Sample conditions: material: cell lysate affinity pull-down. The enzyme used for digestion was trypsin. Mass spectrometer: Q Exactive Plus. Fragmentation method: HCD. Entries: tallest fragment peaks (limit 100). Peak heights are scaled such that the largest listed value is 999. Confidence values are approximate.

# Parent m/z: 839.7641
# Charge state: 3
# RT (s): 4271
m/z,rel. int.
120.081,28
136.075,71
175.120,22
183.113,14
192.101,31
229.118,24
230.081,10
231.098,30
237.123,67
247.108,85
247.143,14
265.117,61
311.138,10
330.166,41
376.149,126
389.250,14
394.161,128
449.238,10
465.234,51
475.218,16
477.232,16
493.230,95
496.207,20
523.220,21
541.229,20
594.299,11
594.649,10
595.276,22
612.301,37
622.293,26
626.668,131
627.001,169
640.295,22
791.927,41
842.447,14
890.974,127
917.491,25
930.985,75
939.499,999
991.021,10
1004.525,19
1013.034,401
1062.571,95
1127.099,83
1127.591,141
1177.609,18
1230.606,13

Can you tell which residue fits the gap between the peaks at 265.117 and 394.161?
Here the gap is 129.044, a match for glutamate (E) with its residue mass of 129.043.

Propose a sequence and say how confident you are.
- YTEVFPPTPVRPAFSFYETLR (almost certain, 99%)

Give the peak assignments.
immonium F at 120.081, immonium Y at 136.075, y1 at 175.120, int EV at 229.118, int TE at 231.098, a2 at 237.123, b2-H2O at 247.108, int VF at 247.143, b2 at 265.117, int FY at 311.138, int TEV at 330.166, b3-H2O at 376.149, y3 at 389.250, b3 at 394.161, a4 at 465.234, b4-H2O at 475.218, int TEVF at 477.232, b4 at 493.230, int FYET at 541.229, a5 at 612.301, b5-H2O at 622.293, b5 at 640.295, y13^2+ at 791.927, y14^2+ at 842.447, y15^2+ at 890.974, y16-NH3^2+ at 930.985, y16^2+ at 939.499, y17-NH3^2+ at 1004.525, y17^2+ at 1013.034, y18^2+ at 1062.571, y19^2+ at 1127.099, y19^2+ isotope at 1127.591, y20^2+ at 1177.609, y10 at 1230.606

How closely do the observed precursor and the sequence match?
m/z calculated: 839.7653. Resulting error: -1.4 ppm.

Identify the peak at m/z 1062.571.
The signal at m/z 1062.571 corresponds to y18^2+, namely the last 18 residues (VFPPTPVRPAFSFYETLR), charge 2+.

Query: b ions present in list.
b2, b3, b4 and b5.

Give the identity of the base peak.
The identity of the m/z 939.499 peak is y16^2+: the last 16 residues (PPTPVRPAFSFYETLR), charge 2+.